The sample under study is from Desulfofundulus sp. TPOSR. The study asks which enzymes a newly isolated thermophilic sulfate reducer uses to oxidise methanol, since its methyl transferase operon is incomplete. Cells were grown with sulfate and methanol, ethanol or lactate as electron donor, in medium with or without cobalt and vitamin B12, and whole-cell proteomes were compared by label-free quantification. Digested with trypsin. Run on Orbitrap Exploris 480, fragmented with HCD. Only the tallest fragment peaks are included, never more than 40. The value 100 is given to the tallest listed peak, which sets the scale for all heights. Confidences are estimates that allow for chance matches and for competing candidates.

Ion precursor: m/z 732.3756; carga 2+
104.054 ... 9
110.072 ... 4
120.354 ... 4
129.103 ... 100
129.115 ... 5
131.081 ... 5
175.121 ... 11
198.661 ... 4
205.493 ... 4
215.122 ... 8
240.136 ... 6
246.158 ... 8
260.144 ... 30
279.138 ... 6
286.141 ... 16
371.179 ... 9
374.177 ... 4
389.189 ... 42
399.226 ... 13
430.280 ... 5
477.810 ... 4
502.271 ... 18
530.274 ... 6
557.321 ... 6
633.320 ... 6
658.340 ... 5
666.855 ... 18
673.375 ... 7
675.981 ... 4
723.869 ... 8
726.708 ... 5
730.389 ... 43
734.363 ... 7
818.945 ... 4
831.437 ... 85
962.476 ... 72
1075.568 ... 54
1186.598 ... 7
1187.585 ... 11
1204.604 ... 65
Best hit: MKELMTGNEAIAR [firm, 99%]
Formula: C60H106N18O20S2
Calculated monoisotopic mass: 1462.7272 Da
Precursor mass error: +6.4 ppm
Bond coverage: 10 of 12
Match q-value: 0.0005
Order not fixed by the main ion series: N8-E9, A10-I11
Assignments:
104.054 ... 9 "M immonium"
110.072 ... 4 "n/a"
120.354 ... 4 "n/a"
129.103 ... 100 "n/a"
129.115 ... 5 "R immonium"
131.081 ... 5 "n/a"
175.121 ... 11 "y1"
198.661 ... 4 "n/a"
205.493 ... 4 "n/a"
215.122 ... 8 "n/a"
240.136 ... 6 "n/a"
246.158 ... 8 "y2"
260.144 ... 30 "b2"
279.138 ... 6 "n/a"
286.141 ... 16 "n/a"
371.179 ... 9 "b3-H2O"
374.177 ... 4 "internal-ELM"
389.189 ... 42 "b3"
399.226 ... 13 "n/a"
430.280 ... 5 "y4"
477.810 ... 4 "n/a"
502.271 ... 18 "b4"
530.274 ... 6 "n/a"
557.321 ... 6 "n/a"
633.320 ... 6 "b5"
658.340 ... 5 "y12-NH3 2+"
666.855 ... 18 "y12 2+"
673.375 ... 7 "y6"
675.981 ... 4 "n/a"
723.869 ... 8 "p-NH3 2+"
726.708 ... 5 "n/a"
730.389 ... 43 "y7"
734.363 ... 7 "b6"
818.945 ... 4 "n/a"
831.437 ... 85 "y8"
962.476 ... 72 "y9"
1075.568 ... 54 "y10"
1186.598 ... 7 "y11-H2O"
1187.585 ... 11 "y11-NH3"
1204.604 ... 65 "y11"